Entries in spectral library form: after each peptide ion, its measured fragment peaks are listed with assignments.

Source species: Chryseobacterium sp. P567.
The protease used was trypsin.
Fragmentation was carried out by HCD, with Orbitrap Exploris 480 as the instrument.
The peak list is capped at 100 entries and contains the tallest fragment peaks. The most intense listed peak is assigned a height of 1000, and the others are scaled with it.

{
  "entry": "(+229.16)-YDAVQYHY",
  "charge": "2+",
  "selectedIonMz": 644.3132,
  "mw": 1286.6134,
  "MZ": [1164.760,1131.578,1130.576,1114.578,1059.539,1015.525,1014.522,998.497,997.504,972.505,969.486,952.466,941.492,925.491,924.463,921.446,915.488,900.497,806.423,802.404,786.454,778.427,754.362,745.382,742.384,729.425,695.392,689.317,678.365,677.376,673.372,672.370,650.370,636.343,635.853,621.318,616.345,612.325,591.301,579.297,573.308,562.781,561.324,560.287,559.303,553.777,551.306,550.281,546.264,545.349,543.335,539.780,532.292,530.335,508.260,507.276,482.203,472.300,460.258,447.166,444.267,432.266,417.221,393.233,376.276,365.239,344.212,339.686,322.186,319.140,317.202,302.170,301.129,284.161,284.103,274.187,273.134,270.055,257.161,248.180,230.170,230.077,228.134,202.078,175.156,175.119,173.149,169.134,166.061,159.092,158.092,156.077,142.097,136.082,136.076,120.081,116.070,115.086,112.837,110.071],
  "intensity": [17,68,42,23,36,264,41,29,16,15,199,15,100,15,18,19,15,34,670,42,54,98,26,24,58,18,66,23,411,17,113,17,58,24,15,20,28,46,30,357,33,19,22,103,41,15,18,13,16,31,45,24,28,20,180,16,32,16,15,13,20,14,16,42,65,16,22,35,22,273,23,14,154,21,24,525,86,14,40,44,223,13,13,279,19,143,17,15,13,41,39,50,18,14,295,63,17,15,15,1000],
  "assignment": ["","","","","","","","","","","b6","b6-NH3","a6","","","","","","b5","","","a5","","","","","","","b4","","","","a4","","","","","","","b3","","","","","","b7++","a3","","","","","","","","b2","","y3","","","","","","","b1","","a1","","","","y2","","","y2-H2O","","","","","","","","tag ion","","int. VQ","","","","","","","","","","","","Imm-Y","","","","","Imm-H"]
}
How sure: 0.99